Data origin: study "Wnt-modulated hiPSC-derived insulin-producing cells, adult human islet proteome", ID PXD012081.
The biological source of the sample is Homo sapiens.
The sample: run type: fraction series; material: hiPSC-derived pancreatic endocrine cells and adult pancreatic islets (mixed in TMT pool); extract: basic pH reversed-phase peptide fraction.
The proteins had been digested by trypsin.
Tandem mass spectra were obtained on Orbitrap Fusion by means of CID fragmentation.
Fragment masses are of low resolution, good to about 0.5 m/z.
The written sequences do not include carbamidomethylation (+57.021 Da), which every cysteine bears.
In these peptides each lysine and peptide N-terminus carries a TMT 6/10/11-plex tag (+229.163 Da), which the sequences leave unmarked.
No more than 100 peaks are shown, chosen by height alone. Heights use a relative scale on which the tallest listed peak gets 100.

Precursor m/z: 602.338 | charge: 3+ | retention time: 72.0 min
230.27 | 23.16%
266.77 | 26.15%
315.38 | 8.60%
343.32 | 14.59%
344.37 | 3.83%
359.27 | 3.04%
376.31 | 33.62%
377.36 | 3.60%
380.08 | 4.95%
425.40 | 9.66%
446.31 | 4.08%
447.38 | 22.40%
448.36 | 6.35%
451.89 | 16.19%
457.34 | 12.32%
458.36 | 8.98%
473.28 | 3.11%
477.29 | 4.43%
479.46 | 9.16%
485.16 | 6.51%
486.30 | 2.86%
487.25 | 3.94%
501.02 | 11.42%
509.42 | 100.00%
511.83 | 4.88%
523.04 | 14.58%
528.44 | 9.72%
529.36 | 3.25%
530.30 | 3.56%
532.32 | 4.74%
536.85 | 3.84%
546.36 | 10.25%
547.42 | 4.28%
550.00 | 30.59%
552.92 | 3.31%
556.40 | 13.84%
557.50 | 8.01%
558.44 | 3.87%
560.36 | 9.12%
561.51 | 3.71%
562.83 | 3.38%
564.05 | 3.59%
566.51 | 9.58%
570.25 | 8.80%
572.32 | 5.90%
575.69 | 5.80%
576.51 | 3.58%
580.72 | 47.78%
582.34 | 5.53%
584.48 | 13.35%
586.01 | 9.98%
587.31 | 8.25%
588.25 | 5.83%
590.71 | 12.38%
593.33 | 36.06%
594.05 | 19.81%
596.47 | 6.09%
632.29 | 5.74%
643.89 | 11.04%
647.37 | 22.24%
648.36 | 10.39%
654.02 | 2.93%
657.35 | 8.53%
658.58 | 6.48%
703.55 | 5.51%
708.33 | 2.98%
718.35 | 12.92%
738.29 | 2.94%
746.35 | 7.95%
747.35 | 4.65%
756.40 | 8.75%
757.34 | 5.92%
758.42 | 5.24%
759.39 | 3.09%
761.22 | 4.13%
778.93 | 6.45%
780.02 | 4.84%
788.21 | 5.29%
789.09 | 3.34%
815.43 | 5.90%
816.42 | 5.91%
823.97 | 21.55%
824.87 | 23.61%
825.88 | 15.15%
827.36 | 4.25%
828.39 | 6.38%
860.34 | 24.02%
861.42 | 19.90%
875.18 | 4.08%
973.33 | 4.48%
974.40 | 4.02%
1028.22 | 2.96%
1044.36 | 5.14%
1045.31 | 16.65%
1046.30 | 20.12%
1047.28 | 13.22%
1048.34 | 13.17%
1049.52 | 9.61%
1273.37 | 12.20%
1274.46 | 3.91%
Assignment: CLEENLGIDKR
Assignment confidence: 0.80
Competing matches: CLEEVEDLIVK (0.10)
Precursor neutral mass: 1803.992 Da
Assignments (best match): 266.77 y2++ | 647.37 y3+ | 523.04 y7++ | 648.36 y3+ isotope | 587.31 y8++ | 632.29 b3+ | 532.32 y2+